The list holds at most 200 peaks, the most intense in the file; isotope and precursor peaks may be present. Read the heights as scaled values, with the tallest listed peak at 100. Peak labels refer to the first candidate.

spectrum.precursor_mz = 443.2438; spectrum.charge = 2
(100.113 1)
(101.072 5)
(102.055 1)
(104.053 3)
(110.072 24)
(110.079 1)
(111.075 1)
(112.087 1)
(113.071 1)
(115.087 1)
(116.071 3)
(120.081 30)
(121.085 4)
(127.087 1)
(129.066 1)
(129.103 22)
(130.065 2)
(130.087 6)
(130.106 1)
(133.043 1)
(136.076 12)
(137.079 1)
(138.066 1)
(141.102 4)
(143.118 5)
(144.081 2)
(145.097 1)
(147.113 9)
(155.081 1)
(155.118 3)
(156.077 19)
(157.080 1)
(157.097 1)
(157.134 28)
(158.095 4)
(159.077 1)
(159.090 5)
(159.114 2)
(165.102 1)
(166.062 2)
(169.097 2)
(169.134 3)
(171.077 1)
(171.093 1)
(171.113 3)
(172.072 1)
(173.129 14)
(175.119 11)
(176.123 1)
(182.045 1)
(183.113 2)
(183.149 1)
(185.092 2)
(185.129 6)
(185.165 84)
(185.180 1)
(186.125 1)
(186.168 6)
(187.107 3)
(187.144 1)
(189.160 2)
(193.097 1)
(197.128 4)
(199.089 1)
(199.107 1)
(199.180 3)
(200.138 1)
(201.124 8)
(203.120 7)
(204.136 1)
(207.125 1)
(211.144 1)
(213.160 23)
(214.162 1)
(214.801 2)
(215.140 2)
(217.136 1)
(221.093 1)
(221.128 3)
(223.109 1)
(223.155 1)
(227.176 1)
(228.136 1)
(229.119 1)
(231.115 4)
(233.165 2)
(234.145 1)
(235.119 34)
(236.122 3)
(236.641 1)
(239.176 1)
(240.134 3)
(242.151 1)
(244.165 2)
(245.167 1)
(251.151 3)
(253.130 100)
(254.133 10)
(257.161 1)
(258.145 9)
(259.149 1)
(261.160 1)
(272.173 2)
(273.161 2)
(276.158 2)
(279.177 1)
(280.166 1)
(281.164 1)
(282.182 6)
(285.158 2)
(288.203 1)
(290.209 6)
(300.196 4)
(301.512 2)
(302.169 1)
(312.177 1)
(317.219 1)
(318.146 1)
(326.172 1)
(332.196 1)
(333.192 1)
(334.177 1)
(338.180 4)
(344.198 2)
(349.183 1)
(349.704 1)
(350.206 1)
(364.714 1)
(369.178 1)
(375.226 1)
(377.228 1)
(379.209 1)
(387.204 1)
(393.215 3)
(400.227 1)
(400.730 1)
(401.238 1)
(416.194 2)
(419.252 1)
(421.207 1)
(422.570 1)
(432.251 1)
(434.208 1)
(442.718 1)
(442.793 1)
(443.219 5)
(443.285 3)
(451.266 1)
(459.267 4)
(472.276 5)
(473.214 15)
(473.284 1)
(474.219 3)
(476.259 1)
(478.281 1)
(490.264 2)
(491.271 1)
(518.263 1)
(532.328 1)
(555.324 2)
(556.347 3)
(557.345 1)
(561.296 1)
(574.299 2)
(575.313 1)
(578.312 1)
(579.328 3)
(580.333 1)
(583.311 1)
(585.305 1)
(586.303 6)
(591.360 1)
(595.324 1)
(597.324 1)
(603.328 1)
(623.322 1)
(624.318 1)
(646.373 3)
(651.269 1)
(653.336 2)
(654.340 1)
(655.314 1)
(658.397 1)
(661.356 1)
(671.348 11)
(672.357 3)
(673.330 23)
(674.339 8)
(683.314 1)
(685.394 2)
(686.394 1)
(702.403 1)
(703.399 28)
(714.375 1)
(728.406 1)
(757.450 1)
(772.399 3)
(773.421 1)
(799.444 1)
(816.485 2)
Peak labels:
156.077  y1 +H
253.130  y2 +P
416.194  y3 +Y
473.214  y4 +G
586.303  y5 +I
673.330  y6 +S
772.399  y7 +V
213.160  b2 +LV
300.196  b3 +S
138.066  y1-H2O
235.119  y2-H2O
655.314  y6-H2O
282.182  b3-H2O
185.165  a2
143.118  internal IG-CO
159.114  internal VS-CO
169.097  internal VS-H2O
171.113  internal IG
173.129  internal SI-CO
183.113  internal SI-H2O
187.107  internal VS
193.097  internal GY-CO
201.124  internal SI
221.093  internal GY
240.134  internal SIG-H2O
258.145  internal SIG
318.146  internal GYP
334.177  internal IGY
421.207  internal SIGY
110.072  imm H
136.076  imm Y
111.075  imm H isotope
137.079  imm Y isotope
157.080  y1 isotope
186.168  a2 isotope
214.162  b2 isotope
236.122  y2-H2O isotope
254.133  y2 isotope
259.149  internal SIG isotope
474.219  y4 isotope
674.339  y6 isotope
First choice: LVSIGYPH [near certain]
Chemical formula: C42H64N10O11 | Calculated monoisotopic mass: 884.4756 Da | Explained intensity: 54% | Backbone bonds with an ion: 7 of 7 | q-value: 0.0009 | Precursor neutral mass: 884.473 Da | Specificity: one end was not made by the enzyme | Order not shown by the fragments: none

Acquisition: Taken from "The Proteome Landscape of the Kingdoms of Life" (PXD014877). Digestion enzyme: trypsin. Mass spectrometer: Q Exactive. Fragmentation method: HCD.